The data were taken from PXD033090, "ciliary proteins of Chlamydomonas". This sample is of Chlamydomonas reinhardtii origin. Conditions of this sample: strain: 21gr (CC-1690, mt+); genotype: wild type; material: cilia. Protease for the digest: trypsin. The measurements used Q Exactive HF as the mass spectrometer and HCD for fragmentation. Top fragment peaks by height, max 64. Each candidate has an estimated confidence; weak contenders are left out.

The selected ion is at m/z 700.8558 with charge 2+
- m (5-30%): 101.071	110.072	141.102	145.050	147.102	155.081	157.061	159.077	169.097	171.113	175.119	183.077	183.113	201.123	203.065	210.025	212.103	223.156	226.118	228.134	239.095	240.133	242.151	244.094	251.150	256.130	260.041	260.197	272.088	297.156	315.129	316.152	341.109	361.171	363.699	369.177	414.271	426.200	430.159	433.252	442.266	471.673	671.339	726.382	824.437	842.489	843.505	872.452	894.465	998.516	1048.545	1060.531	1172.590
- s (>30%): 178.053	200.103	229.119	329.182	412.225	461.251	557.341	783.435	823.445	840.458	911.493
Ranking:
1) IDSSSAGPEPTLAR, 99%
Theoretical neutral mass: 1399.6943 Da
Precursor mass error: +1.9 ppm
Order taken from the database: I1-D2, P8-E9, P10-A13
Ions assigned: 175.119 y1 | 201.123 a2 | 226.118 internal-AGP | 229.119 b2 | 316.152 b3 | 557.341 y5 | 783.435 y7 | 840.458 y8 | 894.465 y9-NH3 | 911.493 y9 | 1172.590 y12